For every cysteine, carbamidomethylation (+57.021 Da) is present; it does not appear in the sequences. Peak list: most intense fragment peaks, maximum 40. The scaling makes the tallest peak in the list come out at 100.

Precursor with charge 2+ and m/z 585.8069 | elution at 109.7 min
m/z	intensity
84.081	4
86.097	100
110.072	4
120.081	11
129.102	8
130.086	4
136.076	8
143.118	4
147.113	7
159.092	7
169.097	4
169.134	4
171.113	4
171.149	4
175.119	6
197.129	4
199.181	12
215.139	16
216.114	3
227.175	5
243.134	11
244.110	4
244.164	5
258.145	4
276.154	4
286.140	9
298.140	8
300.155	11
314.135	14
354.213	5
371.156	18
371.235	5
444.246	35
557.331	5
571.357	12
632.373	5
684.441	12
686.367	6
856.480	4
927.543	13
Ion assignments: 147.11 is y1 +K | 129.10 is y1-H2O | 130.09 is y1-NH3 | 84.08 is Imm-K-NH3 | 86.10 is Imm-L/I | 120.08 is Imm-F
Call: M(+15.99)GNIFANLFK
Confidence in the match: 50%
Also possible: KGRDQTHEAK with an M+1 precursor (10%)
Probable second peptide in the scan: LEGWLSLPVR, charge 2, m/z 585.34; its peaks: 175.12 is y1 | 243.13 is b2 | 300.16 is b3 | 571.36 is y5 | 684.44 is y6 | 927.54 is y8

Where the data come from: Species: Mus musculus. The sample: genotype: wild type. enzyme=trypsin. Spectra were acquired by HCD fragmentation.